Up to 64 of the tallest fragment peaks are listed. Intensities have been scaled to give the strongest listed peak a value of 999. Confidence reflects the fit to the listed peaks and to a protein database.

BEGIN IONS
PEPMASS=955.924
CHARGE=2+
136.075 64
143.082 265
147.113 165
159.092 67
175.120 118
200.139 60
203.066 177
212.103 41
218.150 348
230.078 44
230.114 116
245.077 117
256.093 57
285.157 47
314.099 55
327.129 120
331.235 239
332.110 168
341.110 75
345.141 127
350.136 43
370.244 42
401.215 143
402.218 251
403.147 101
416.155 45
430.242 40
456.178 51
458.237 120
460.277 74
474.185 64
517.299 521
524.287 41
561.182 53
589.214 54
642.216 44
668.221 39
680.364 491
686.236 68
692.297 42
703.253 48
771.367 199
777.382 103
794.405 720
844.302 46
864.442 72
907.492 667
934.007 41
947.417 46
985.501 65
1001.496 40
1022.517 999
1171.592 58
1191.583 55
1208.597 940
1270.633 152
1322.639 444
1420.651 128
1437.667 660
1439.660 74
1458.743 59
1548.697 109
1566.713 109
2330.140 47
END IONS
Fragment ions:
1022.517 → y9
1208.597 → y10
794.405 → y7
907.492 → y8
1437.667 → y12
517.299 → y5
680.364 → y6
1322.639 → y11
218.150 → y2
143.082 → b2
331.235 → y3
203.066 → int. SD
332.110 → int. SDE
147.113 → y1
1420.651 → y12-NH3
345.141 → b4
327.129 → b4-H2O
245.077 → int. DE
230.114 → b3
1566.713 → y13
1548.697 → y13-H2O
777.382 → y7-NH3
403.147 → int. ASDE
460.277 → y4
159.092 → immonium W
136.075 → immonium Y
474.185 → b5
200.139 → y2-H2O
314.099 → int. SDE-H2O
589.214 → b6
456.178 → b5-H2O
703.253 → b7
947.417 → prec-NH3^2
416.155 → int. N[+0.9840]NW
230.078 → int. N[+0.9840]N
350.136 → int. YGE
212.103 → b3-H2O
Peptide candidates:
1. AASDEN[+0.9840]NWDLNYGEIAK	0.98
Mods: deamidation on N6
Molecular formula: C82H119N21O32
Intensity explained: 80%
Backbone bonds with an ion: 15 of 16
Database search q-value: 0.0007
Precursor neutral mass: 1909.833 Da

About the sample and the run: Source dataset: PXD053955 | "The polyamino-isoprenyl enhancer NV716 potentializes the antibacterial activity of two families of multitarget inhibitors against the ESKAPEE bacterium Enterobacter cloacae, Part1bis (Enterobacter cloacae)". Derived from Enterobacter cloacae. Conditions of this sample: strain: ATCC 23355; material: cell lysate; extract: streptavidin enrichment of click-labelled proteins. Enzyme: trypsin. Instrument | Q Exactive Plus. Where isotope peaks gave a fragment's charge, it was converted to its singly charged m/z.